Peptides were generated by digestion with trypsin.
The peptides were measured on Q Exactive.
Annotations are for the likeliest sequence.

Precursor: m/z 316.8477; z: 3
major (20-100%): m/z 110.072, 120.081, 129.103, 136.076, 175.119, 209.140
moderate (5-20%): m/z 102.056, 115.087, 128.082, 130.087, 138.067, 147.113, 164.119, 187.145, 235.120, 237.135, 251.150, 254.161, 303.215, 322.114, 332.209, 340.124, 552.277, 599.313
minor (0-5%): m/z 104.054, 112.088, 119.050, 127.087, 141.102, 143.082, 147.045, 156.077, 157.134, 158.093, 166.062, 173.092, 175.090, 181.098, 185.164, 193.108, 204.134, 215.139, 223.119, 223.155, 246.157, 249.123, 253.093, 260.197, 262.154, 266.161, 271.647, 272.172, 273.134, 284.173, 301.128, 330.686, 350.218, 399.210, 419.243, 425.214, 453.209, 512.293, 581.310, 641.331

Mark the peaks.
147.11,y_1 +K
260.20,y_2 +L
599.31,y_5 +SDH
237.14,b_2 +HV
350.22,b_3 +I
552.28,b_5 +SD
129.10,y_1-H2O
130.09,y_1-NH3
581.31,y_5-H2O
332.21,b_3-H2O
419.24,b_4-H2O
209.14,a_2
322.11,internal SDH-H2O
340.12,internal SDH
453.21,internal ISDH
110.07,H immonium

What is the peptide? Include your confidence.
1) HVISDHLK | 99%

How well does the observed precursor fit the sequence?
With a calculated m/z of 316.8469, the error comes to +2.5 ppm.